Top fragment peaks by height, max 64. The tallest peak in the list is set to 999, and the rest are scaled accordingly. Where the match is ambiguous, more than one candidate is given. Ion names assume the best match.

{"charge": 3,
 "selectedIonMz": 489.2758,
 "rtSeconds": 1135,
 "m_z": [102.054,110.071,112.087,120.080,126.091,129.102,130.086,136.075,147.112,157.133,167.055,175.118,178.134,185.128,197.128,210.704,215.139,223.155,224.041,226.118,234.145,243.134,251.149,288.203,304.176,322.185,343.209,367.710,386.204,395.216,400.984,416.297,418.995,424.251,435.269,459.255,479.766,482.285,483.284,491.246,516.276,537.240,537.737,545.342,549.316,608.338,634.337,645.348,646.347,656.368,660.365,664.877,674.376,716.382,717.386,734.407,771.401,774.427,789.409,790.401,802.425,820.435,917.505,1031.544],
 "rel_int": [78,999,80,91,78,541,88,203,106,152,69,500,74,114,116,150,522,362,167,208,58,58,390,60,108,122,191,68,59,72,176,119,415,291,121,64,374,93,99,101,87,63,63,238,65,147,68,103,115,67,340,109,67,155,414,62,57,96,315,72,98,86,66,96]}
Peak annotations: imm. E 102.054, imm. H 110.071, imm. R-NH3 112.087, internal-LA-CO 157.133, y1 175.118, internal-LA 185.128, a2 223.155, b2 251.149, y2 288.203, b3-H2O 304.176, b3 322.185, y6-H2O++ 386.204, y3 416.297, b4 435.269, y7++ 459.255, y8++ 516.276, y4 545.342, b5 549.316, y10++ 608.338, b11++ 646.347, y11-NH3++ 656.368, y5 660.365, y11++ 664.877, y6-H2O 771.401, y6 789.409, y7 917.505, y8 1031.544
First choice: HLALNKEDEKIR (secure, 99%)
Formula: C63H108N20O20; Precursor mass error: +0.5 ppm; Order not shown by the fragments: none

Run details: The digest was prepared with trypsin. The data come from Q Exactive HF.